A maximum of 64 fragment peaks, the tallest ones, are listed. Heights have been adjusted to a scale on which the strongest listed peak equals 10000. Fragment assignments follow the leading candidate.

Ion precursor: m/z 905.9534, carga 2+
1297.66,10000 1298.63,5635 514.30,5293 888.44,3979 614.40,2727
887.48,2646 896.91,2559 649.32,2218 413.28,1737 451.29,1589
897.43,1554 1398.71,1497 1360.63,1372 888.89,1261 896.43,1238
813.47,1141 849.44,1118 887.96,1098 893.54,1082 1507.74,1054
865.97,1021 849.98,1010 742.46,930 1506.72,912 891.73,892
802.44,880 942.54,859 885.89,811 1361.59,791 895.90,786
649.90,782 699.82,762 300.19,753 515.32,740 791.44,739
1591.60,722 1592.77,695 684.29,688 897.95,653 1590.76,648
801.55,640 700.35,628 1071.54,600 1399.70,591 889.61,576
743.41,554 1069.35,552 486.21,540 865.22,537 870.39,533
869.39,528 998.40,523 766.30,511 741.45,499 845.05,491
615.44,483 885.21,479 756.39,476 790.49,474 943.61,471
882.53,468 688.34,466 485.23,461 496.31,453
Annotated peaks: 300.19 b_3; 413.28 b_4; 451.29 y_1; 486.21 a_5; 496.31 b_5-H2O; 514.30 b_5; 515.32 b_5 iso1; 614.40 y_2; 615.44 y_2 iso1; 649.32 y_8^2+; 699.82 y_9^2+; 742.46 y_3; 743.41 y_3 iso1; 756.39 y_10^2+; 813.47 y_4; 849.44 y_12^2+; 869.39 b_8; 896.91 prec-H2O^2+; 942.54 y_5; 943.61 y_5 iso1; 998.40 b_9; 1069.35 b_10; 1071.54 y_6; 1297.66 y_8; 1298.63 y_8 iso1; 1360.63 b_12; 1361.59 b_12 iso1; 1398.71 y_9; 1399.70 y_9 iso1
Matches: {"[Acetyl]-AGELTPEEEAQYK[iTRAQ8plex]": "99%"}
Molecular formula: C72[13C]7H123N18[15N]O29; Precursor error: -0.9 ppm; Intensity explained: 60%; Source protein: Calmodulin-like protein 5 (CALML5, Q9NZT1); Taxon: Homo sapiens

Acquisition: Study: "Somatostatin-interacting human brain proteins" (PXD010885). The sample is from Homo sapiens. The sample: material: brain frontal lobe extract; clinical group: non-dementia postmortem; extract: streptavidin affinity capture eluate with biotinylated somatostatin peptide baits; mixed baits: SST28, SST14, SST14Δ7–10 control. Proteins were proteolysed with trypsin. Run on Orbitrap Fusion ETD, fragmented with CID. Expect fragment mass errors of up to 0.5 m/z.